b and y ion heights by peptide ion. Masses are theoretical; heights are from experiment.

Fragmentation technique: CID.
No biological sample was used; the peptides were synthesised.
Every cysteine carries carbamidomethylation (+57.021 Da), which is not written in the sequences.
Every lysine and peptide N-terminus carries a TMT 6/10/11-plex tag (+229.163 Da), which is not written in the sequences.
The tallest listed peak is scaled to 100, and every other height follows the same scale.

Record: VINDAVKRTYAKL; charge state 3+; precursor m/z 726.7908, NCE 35
• 329.239; 7 b1
• 442.323; 3 b2
• 489.360; 4 y2
• 490.808; 1 y6++
• 556.366; 3 b3
• 560.397; 3 y3
• 599.882; 3 b7++
• 669.437; 17 y7++
• 671.393; 47 b4
• 677.932; 13 b8++
• 718.971; 3 y8++
• 742.430; 1 b5
• 754.490; 100 y9++
• 809.988; 2 b10++
• 812.003; 4 y10++
• 824.508; 7 y5
• 841.498; 2 b6
• 845.506; 3 b11++
• 869.025; 14 y11++
• 925.567; 32 y12++
• 980.609; 4 y6

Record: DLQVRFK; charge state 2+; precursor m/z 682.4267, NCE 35
• 345.197; 6 b1
• 376.276; 6 y1
• 421.258; 2 b5++
• 458.281; 3 b2
• 510.332; 100 y6++
• 523.344; 7 y2
• 586.340; 5 b3
• 778.514; 2 y4
• 841.509; 3 b5
• 906.572; 3 y5
• 988.578; 2 b6
• 1019.656; 6 y6

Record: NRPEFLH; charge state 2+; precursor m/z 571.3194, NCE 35
• 363.708; 36 b4++
• 416.229; 18 y3
• 437.243; 36 b5++
• 493.785; 100 b6++
• 500.314; 18 b2
• 642.325; 18 y5
• 726.410; 18 b4
• 873.478; 9 b5
• 986.562; 82 b6

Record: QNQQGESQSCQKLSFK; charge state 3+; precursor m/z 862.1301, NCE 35
• 358.229; 21 b1
• 376.276; 31 y1
• 472.272; 19 b2
• 523.344; 28 y2
• 540.863; 15 y5++
• 600.330; 28 b3
• 604.892; 13 y6++
• 610.376; 65 y3
• 684.907; 27 y7++
• 723.460; 53 y4
• 728.389; 76 b4
• 785.410; 15 b5
• 792.453; 9 y9++
• 835.969; 77 y10++
• 900.490; 11 y11++
• 914.453; 57 b6
• 929.001; 30 y12++
• 931.465; 43 b12++
• 988.007; 33 b13++
• 993.030; 32 y13++
• 1001.485; 14 b7
• 1031.523; 35 b14++
• 1057.059; 9 y14++
• 1080.718; 17 y5
• 1105.057; 38 b15++
• 1114.081; 100 y15++
• 1129.544; 18 b8
• 1208.777; 16 y6
• 1216.576; 72 b9
• 1368.807; 5 y7
• 1376.606; 5 b10
• 1455.839; 6 y8
• 1504.665; 9 b11
• 1583.898; 1 y9
• 1670.930; 3 y10
• 1856.994; 2 y12

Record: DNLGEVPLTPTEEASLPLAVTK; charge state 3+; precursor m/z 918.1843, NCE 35
• 376.276; 8 y1
• 477.323; 8 y2
• 576.392; 9 y3
• 629.346; 1 b4
• 647.429; 4 y4
• 758.388; 4 b5
• 760.513; 1 y5
• 792.956; 2 y13++
• 843.480; 1 y14++
• 857.457; 100 b6
• 970.650; 3 y7
• 1057.682; 3 y8
• 1067.593; 6 b8
• 1168.641; 17 b9
• 1895.980; 5 b16

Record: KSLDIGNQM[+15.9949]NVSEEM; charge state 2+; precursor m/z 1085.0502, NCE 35
• 587.428; 12 b1
• 594.244; 6 y5
• 657.893; 18 b8++
• 674.460; 4 b2
• 708.287; 2 y6
• 731.410; 8 b9++
• 787.544; 10 b3
• 788.432; 29 b10++
• 837.966; 33 b11++
• 881.482; 16 b12++
• 902.571; 100 b4
• 946.003; 20 b13++
• 983.381; 2 y8
• 1010.525; 33 b14++
• 1015.655; 29 b5
• 1072.677; 4 b6
• 1154.445; 2 y10
• 1186.720; 14 b7
• 1267.529; 14 y11
• 1314.778; 16 b8
• 1461.814; 4 b9

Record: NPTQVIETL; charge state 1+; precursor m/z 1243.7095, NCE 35
• 441.266; 1 b2
• 542.314; 7 b3
• 670.372; 46 b4
• 769.441; 83 b5
• 882.525; 77 b6
• 900.504; 11 y8
• 1011.567; 100 b7
• 1112.615; 69 b8

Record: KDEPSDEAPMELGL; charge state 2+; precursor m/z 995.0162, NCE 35
• 587.428; 2 b1
• 630.330; 10 b7++
• 659.343; 16 y6
• 665.848; 22 b8++
• 702.455; 28 b2
• 714.375; 10 b9++
• 730.380; 3 y7
• 779.895; 18 b10++
• 831.498; 10 b3
• 844.416; 100 b11++
• 859.423; 3 y8
• 900.958; 71 b12++
• 929.469; 35 b13++
• 1015.582; 1 b5
• 1130.609; 25 b6
• 1158.535; 5 y11
• 1259.652; 12 b7
• 1287.577; 4 y12
• 1330.689; 40 b8
• 1558.782; 1 b10

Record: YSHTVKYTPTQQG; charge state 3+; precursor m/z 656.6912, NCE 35
• 309.166; 2 b3++
• 332.156; 2 y3
• 359.690; 2 b4++
• 409.224; 1 b5++
• 480.266; 3 b2
• 530.257; 22 y5
• 576.317; 2 y8++
• 587.853; 22 b6++
• 617.324; 8 b3
• 625.851; 17 y9++
• 669.385; 18 b7++
• 676.375; 1 y10++
• 718.372; 1 b4
• 719.908; 100 b8++
• 788.420; 1 y12++
• 794.368; 2 y7
• 817.441; 2 b5
• 818.959; 8 b10++
• 882.988; 36 b11++
• 1151.626; 1 y8